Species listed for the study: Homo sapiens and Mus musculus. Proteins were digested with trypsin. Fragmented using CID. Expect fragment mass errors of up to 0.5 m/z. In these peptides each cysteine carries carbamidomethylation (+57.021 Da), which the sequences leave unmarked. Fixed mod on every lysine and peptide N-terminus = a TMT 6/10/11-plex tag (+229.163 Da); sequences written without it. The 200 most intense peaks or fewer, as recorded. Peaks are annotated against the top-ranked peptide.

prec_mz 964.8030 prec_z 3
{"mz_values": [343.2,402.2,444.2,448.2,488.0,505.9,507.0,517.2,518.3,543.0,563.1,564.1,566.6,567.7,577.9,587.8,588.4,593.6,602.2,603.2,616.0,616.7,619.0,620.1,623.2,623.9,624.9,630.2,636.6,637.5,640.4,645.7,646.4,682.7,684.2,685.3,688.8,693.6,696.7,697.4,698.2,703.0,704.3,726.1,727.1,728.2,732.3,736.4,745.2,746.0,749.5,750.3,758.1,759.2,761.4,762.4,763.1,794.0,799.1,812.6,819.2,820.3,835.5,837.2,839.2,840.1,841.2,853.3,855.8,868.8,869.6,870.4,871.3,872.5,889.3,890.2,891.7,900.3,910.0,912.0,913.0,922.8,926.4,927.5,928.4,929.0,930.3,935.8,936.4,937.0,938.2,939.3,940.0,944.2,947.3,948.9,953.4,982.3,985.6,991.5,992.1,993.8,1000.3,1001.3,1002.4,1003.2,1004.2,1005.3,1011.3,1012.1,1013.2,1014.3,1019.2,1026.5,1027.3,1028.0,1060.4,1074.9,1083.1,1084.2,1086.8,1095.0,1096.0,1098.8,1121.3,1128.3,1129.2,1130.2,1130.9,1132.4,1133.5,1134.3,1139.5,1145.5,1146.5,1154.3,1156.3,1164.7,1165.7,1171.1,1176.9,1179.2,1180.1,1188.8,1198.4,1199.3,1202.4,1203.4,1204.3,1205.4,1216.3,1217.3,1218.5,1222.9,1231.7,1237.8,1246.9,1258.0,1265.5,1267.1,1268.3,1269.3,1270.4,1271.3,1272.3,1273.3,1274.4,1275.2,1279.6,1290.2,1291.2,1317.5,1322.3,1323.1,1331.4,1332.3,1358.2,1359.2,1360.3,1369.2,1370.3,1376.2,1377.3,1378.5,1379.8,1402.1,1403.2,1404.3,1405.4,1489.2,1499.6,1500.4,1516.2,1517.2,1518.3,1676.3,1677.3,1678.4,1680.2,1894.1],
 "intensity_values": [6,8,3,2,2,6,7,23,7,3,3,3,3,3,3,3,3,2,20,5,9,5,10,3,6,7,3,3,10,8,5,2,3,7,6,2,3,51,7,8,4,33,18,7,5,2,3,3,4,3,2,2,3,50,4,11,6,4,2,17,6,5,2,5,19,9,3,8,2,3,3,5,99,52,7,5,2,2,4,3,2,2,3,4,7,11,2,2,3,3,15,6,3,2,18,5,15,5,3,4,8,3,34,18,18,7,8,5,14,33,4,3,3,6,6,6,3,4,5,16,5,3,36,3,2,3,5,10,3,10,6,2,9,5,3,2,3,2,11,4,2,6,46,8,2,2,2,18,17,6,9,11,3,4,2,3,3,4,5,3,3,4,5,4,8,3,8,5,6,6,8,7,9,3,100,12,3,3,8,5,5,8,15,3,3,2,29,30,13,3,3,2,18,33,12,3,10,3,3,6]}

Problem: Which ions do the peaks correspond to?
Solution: y4 = 402.2; y5 = 517.2; y7 = 703.0; y9 = 871.3; y10 = 1000.3; b1 = 343.2; b2 = 444.2; b6 = 889.3; b8 = 1132.4; b9 = 1203.4; b9^2 = 602.2; b12^2 = 759.2; b13^2 = 839.2; b15^2 = 947.3; b16^2 = 1011.3; b18^2 = 1096.0; b19^2 = 1139.5; b20^2 = 1188.8; b23^2 = 1331.4; y9-H2O = 853.3; y5 13C = 518.3; y9 13C = 872.5; b6 13C = 890.2; y10 13C = 1001.3; b8 13C = 1133.5; b9 13C = 1204.3

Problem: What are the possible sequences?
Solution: LTGQEMDQASLLCSEEPASVDGIGR, 0.99

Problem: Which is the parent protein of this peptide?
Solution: NHS-like protein 1 (Nhsl1, Q8CAF4, Mus musculus), residues 1546 to 1570.

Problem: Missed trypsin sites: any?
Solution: No missed cleavages.

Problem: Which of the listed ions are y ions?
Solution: y4, y5, y7, y9 and y10.